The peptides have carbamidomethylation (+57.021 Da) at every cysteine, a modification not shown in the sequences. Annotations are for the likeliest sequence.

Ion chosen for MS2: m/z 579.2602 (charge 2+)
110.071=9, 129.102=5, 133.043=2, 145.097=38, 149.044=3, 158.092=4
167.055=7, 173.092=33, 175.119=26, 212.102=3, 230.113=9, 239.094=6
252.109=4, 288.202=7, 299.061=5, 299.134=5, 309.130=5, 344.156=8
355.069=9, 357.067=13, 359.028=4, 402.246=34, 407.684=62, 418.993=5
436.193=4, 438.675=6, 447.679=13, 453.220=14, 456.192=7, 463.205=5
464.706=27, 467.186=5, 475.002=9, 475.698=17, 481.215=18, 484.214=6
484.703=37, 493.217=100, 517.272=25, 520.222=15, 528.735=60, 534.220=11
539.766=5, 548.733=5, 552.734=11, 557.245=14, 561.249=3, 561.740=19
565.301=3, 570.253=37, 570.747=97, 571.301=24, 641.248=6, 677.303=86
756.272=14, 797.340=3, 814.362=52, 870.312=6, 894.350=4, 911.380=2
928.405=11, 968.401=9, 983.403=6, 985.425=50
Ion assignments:
175.119: y1
288.202: y2
402.246: y3
517.272: y4
677.303: y5
814.362: y6
407.684: y6 2+
928.405: y7
464.706: y7 2+
985.425: y8
493.217: y8 2+
528.735: y9 2+
173.092: b2
230.113: b3
344.156: b4
481.215: b5
641.248: b6
756.272: b7
870.312: b8
983.403: b9
158.092: y1-NH3
797.340: y6-NH3
911.380: y7-NH3
456.192: y7-NH3 2+
968.401: y8-NH3
484.214: y8-H2O 2+
484.703: y8-NH3 2+
520.222: y9-NH3 2+
212.102: b3-H2O
463.205: b5-H2O
145.097: a2
453.220: a5
570.253: prec-H2O 2+
570.747: prec-NH3 2+
252.109: internal NH
309.130: internal GNH
110.071: imm. H
133.043: imm. C(cam)
Candidate: TAGNHCDNLR
Confidence: high
Could also be: none
Elemental formula: C44H72N18O17S
Share of listed intensity explained: 81%
Bonds covered: 9 of 9
Protein's organism: Homo sapiens
Neutral mass: 1156.506 Da
Residues whose order the peaks leave open: none

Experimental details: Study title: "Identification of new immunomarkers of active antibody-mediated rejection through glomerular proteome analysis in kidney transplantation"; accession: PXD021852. Sample origin: Homo sapiens. The digesting enzyme was trypsin. Instrument for these spectra: Orbitrap Fusion Lumos.